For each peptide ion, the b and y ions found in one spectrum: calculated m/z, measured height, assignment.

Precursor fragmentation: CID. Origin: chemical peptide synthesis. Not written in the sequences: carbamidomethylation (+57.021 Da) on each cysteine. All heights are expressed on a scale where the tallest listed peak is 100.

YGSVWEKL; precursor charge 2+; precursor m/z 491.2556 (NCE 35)
221.092 32 b2
260.197 21 y2
288.163 2 y4^2
308.124 21 b3
381.213 2 y6^2
389.239 49 y3
407.193 13 b4
409.724 1 y7^2
425.708 14 b7^2
575.319 100 y4
593.272 8 b5
674.387 26 y5
722.314 17 b6
761.419 51 y6
818.441 27 y7
850.409 25 b7

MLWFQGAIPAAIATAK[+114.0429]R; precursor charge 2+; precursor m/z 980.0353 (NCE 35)
417.257 1 y2
431.211 3 b3
488.294 1 y3
578.280 2 b4
589.342 3 y4
660.379 8 y5
706.338 5 b5
763.360 1 b6
764.933 3 y14^2
773.463 4 y6
834.397 9 b7
844.500 4 y7
857.973 3 y15^2
915.537 2 y8
947.481 20 b8
1012.590 100 y9
1125.674 13 y10
1186.608 2 b11
1196.711 4 y11
1253.732 15 y12
1299.692 2 b12
1381.791 5 y13
1528.859 1 y14

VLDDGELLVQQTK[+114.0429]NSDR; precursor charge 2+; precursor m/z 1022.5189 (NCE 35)
377.178 4 y3
443.214 2 b4
491.221 17 y4
500.235 1 b5
595.300 2 y9^2
629.278 7 b6
651.842 2 y10^2
708.384 4 y11^2
733.359 18 y5
742.362 18 b7
772.905 2 y12^2
801.416 13 y13^2
834.406 34 y6
855.446 22 b8
858.929 11 y14^2
916.443 16 y15^2
954.514 22 b9
962.465 38 y7
972.985 4 y16^2
1082.573 8 b10
1090.524 100 y8
1189.592 78 y9
1210.631 8 b11
1302.676 41 y10
1311.679 5 b12
1415.760 19 y11
1544.803 3 y12
1553.817 7 b13
1601.824 3 y13
1667.860 4 b14
1754.892 2 b15
1831.878 1 y15
1869.919 5 b16